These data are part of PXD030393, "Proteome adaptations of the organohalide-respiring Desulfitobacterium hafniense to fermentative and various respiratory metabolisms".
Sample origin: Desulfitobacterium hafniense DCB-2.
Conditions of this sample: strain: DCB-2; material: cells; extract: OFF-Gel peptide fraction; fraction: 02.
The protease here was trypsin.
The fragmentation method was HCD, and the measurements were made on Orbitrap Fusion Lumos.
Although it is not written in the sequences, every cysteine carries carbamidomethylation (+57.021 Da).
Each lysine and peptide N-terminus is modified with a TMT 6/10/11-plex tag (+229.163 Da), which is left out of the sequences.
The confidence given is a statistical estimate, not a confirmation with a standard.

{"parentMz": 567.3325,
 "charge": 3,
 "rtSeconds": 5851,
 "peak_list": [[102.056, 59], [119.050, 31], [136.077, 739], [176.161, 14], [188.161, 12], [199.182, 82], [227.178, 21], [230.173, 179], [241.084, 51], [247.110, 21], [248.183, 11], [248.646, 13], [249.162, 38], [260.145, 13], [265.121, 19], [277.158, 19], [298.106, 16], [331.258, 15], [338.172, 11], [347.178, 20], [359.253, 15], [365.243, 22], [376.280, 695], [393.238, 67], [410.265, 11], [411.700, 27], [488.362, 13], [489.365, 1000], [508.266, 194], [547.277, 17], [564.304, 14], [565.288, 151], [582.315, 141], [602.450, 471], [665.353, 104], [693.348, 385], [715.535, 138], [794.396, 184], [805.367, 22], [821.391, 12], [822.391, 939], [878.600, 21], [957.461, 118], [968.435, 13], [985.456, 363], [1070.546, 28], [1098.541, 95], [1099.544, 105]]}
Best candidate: YDGQEYLILK
Estimated confidence: 0.99
Close rivals: none close
Monoisotopic mass: 1698.9598 Da | Error: +9.3 ppm | Intensity explained: 93% | Bonds covered: 9 of 9 | Neutral mass: 1698.976 Da
Ions assigned: y2 at 489.365; b5 at 822.391; immonium Y at 136.077; y1 at 376.280; y3 at 602.450; b4 at 693.348; b6 at 985.456; b2 at 508.266; a5 at 794.396; tag ion at 230.173; b3 at 565.288; y4 at 715.535; a6 at 957.461; b7 13C at 1099.544; a4 at 665.353; b7 at 1098.541; int LI-CO at 199.182; b1 at 393.238; immonium E at 102.056; int YL-CO at 249.162; a7 at 1070.546; b5-NH3 at 805.367; a1 at 365.243; int LI at 227.178; y5 at 878.600; int YL at 277.158; b3-H2O at 547.277; y1-NH3 at 359.253; b6-NH3 at 968.435